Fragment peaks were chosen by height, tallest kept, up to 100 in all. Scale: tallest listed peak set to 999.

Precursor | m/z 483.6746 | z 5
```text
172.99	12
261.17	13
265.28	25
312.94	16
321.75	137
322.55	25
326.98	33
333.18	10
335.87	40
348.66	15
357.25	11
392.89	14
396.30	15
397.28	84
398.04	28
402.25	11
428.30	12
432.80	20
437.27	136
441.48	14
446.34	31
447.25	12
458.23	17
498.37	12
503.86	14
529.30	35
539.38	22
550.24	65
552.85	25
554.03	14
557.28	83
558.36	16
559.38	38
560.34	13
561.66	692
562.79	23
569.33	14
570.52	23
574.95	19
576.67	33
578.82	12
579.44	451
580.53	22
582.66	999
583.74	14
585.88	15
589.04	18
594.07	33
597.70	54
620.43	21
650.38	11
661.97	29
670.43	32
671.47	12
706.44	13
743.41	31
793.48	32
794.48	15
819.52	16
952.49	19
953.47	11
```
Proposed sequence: TAERVLPYYKSTIVPHILKGE - 0.99
Modified residues: none; Theoretical neutral mass: 2413.3369 Da; Intensity explained: 44%; Bond coverage: 7 of 20; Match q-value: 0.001; Source protein: Phosphoglycerate mutase (gpm1, P36623); Organism: Schizosaccharomyces pombe; Order taken from the database: T1-V5, P7-Y8, Y9-S11, T12-V14, P15-H16, L18-E21
Peak labels:
582.66 → y15+++
437.27 → b11+++
397.28 → y7++
557.28 → b5
335.87 → b6++
559.38 → y5
529.30 → a5
670.43 → b6
793.48 → y7
743.41 → y13++
446.34 → y4
539.38 → b5-H2O
558.36 → b5 isotope
794.48 → y7 isotope
560.34 → y5 isotope
671.47 → b6 isotope
447.25 → y4 isotope

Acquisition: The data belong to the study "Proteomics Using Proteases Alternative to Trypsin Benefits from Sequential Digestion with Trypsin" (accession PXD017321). Sample: Schizosaccharomyces pombe OY26. Data were collected with CID fragmentation on LTQ Orbitrap Elite. MS2 resolution: low (0.5 m/z tolerance).